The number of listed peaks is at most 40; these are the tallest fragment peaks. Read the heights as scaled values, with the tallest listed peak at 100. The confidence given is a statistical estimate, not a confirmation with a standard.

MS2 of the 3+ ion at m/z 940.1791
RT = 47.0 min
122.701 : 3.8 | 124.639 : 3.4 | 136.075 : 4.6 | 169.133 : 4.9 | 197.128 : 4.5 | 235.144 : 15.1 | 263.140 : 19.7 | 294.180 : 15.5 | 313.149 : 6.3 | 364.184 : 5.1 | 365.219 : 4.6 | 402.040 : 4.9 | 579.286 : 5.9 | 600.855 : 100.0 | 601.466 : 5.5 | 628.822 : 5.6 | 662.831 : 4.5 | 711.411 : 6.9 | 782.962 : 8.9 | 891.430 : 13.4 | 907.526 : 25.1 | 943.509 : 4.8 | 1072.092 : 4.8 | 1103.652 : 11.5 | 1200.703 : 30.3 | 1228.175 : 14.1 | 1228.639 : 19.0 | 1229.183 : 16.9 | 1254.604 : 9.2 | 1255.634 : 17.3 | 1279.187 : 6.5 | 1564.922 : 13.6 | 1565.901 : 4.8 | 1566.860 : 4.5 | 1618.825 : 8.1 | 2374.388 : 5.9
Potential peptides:
* VYTPSGAPSSVHAPPAVPPVPVPTQPLR (0.90)
Modifications: none
Molecular formula: C130H204N34O36
Calculated monoisotopic mass: 2817.5177 Da
Explained intensity: 73%
Bond coverage: 8 of 27
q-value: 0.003
From protein: Argonaute protein wago-4 (wago-4, O62275)
Location: 7-34
Termini: one end was not made by the enzyme
Stretches of unproven order: V1-Y2, P4-A7, P8-A13, P14-V17, P19-V20, P21-V22, P23-R28
Peak labels:
136.075 → imm Y
169.133 → int VP-CO
197.128 → int VP
235.144 → a2
263.140 → b2
294.180 → int VPP
313.149 → int PSGA
364.184 → b3
365.219 → int PPAV
579.286 → int PSSVHA
600.855 → y11(2+)
711.411 → y6
782.962 → y15(2+)
907.526 → y8
1072.092 → y21(2+)
1103.652 → y10
1200.703 → y11
1228.175 → y25(2+)
1254.604 → b13
1564.922 → y15
1618.825 → b17

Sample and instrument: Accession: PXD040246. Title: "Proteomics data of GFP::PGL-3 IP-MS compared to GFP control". The sample was prepared from Caenorhabditis elegans. Protein digestion was performed with trypsin. Setup: Orbitrap Exploris 480, HCD.